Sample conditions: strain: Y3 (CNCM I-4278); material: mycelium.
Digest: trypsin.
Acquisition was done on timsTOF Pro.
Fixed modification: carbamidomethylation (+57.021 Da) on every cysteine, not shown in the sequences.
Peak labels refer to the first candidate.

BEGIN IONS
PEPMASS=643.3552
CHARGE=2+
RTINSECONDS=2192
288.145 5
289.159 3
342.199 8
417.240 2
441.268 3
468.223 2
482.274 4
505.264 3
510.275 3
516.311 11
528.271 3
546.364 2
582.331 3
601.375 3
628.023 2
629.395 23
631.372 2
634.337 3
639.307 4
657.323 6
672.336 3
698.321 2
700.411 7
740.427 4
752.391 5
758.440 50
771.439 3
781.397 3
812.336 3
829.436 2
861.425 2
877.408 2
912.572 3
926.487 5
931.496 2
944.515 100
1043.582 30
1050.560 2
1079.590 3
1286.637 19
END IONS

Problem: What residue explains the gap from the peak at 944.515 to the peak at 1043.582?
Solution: The match is valine (V): gap 99.067, residue mass 99.068.

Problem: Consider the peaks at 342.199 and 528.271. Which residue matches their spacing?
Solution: A difference of 186.072 is observed; it matches tryptophan (W), residue mass 186.079.

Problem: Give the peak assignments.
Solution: b3 (342.199), y4 (417.240), b4-H2O (510.275), y5 (516.311), b4 (528.271), y6 (629.395), b5-H2O (639.307), b5 (657.323), y7-H2O (740.427), b6-H2O (752.391), y7 (758.440), y8 (944.515), y9 (1043.582), b9-H2O (1050.560)

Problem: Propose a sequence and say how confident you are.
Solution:
* ELVWELVQAAK: firm

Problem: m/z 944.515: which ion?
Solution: At m/z 944.515: y8, corresponding to the last 8 residues (WELVQAAK), charge 1+.